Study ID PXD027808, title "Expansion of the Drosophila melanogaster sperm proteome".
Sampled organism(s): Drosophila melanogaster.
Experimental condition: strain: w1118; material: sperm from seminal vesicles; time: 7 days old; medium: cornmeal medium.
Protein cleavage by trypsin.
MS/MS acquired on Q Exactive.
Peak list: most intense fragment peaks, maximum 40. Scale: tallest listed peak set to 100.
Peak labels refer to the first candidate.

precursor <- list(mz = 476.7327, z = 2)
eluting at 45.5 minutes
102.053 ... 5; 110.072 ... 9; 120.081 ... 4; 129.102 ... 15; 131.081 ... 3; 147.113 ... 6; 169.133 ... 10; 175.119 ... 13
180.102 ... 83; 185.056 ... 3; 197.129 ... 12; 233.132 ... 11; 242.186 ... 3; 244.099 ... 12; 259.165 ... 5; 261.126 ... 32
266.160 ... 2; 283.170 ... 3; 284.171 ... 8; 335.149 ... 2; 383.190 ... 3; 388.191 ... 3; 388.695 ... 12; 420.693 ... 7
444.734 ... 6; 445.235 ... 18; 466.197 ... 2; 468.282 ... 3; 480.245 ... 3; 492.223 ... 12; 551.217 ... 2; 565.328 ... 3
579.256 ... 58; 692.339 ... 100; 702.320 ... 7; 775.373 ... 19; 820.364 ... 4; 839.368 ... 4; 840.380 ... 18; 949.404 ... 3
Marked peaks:
| m/z | ion |
|---|---|
| 102.053 | Imm-E |
| 175.119 | y1 |
| 197.129 | b2-64 |
| 233.132 | a2 |
| 261.126 | b2 |
| 444.734 | precursor-64^2 |
| 492.223 | y4 |
| 579.256 | y5 |
| 692.339 | y6 |
| 775.373 | y7-64 |
| 839.368 | y7 |
Best match: IM(+15.99)ISGMER - high
PTMs: oxidation on M2; Molecular formula: C38H69N11O13S2; Theoretical neutral mass: 951.4518 Da; Species: Drosophila melanogaster; Neutral mass: 951.451 Da; Stretches of unproven order: G5-E7